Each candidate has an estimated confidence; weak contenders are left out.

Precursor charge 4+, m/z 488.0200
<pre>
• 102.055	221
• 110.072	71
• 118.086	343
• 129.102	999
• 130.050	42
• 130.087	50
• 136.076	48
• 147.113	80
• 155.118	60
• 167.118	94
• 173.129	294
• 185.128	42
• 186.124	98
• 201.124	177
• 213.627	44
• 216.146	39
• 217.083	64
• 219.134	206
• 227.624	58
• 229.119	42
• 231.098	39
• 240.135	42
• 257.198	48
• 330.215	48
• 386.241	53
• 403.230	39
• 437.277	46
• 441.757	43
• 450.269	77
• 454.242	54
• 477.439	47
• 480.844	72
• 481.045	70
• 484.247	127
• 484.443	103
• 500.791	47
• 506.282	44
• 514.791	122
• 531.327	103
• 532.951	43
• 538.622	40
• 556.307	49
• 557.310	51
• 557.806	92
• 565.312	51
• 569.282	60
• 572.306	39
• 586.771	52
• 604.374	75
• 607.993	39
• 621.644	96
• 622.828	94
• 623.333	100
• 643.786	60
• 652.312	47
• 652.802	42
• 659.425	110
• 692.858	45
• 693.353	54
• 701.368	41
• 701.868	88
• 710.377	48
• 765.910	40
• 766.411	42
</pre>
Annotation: y1 +V (118.086), y2 +T (219.134), b2 +KK (257.198), b2++ (129.102), b3 +E (386.241), b9++ (450.269), b10++ +E (514.791), b11++ +T (565.312), b12++ +D (622.828), b14++ +TG (701.868), b15++ +K (765.910), y2-H2O (201.124), b9-NH3++ (441.757), b10-NH3++ (506.282), b11-H2O++ (556.307), b14-H2O++ (692.858), b14-NH3++ (693.353), int(GK) (186.124), int(TD) (217.083), int(VE) (229.119), int(ET) (231.098), E immonium (102.055), b12++ 13C (623.333), b15++ 13C (766.411)
Suggested sequence: KKEGGKATVETDTGKTVTV, confident, 99%
PTMs: none
Elemental formula: C82H145N23O31
Theoretical neutral mass: 1948.0477 Da
Precursor error: +1.6 ppm
Share of listed intensity explained: 54%
Bond coverage: 10 of 18
Precursor neutral mass: 1948.051 Da
Residues whose order the peaks leave open: G4-V9, T13-G14, T16-V17

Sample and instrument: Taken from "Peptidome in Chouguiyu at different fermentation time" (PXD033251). Organism of origin: Siniperca chuatsi. Conditions of this sample: material: fermented fish (Chouguiyu); treatment: spontaneous fermentation; time: 8 days fermentation; extract: peptide extract (0.01 M HCl, ethanol deproteinised). Proteolytic digestion was not part of the sample preparation. The measurements used Q Exactive HF as the mass spectrometer and HCD for fragmentation.